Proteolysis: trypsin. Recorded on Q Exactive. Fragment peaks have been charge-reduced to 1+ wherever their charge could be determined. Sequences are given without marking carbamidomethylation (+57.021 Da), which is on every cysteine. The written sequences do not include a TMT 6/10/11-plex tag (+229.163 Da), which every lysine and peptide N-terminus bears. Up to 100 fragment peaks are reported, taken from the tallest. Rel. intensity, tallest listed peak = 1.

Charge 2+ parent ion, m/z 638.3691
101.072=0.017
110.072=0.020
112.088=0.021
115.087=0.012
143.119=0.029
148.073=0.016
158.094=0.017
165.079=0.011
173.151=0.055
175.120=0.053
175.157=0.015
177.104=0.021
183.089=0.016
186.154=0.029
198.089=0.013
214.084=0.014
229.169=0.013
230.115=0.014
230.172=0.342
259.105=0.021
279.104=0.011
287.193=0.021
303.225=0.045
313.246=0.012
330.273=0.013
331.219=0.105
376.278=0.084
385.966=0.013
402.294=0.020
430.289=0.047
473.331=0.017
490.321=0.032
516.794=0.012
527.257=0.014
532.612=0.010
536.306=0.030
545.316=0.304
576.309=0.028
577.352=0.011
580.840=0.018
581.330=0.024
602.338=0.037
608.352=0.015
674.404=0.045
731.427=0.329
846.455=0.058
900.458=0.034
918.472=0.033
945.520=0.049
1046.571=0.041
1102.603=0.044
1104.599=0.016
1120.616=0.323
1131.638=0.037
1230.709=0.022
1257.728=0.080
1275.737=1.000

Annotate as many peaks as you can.
376.278: y1
490.321: y2
577.352: y3
674.404: y4
731.427: y5
846.455: y6
945.520: y7
331.219: b1
430.289: b2
545.316: b3
602.338: b4
900.458: b7
303.225: a1
402.294: a2
1275.737: parent
230.172: whole tag

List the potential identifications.
TVDGPSNK
Posterior probability: 99%

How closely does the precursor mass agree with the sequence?
Theory gives m/z 638.3691; the error is then 0.0 ppm.

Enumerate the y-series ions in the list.
y1, y2, y3, y4, y5, y6 and y7.

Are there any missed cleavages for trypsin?
Missed sites: 0.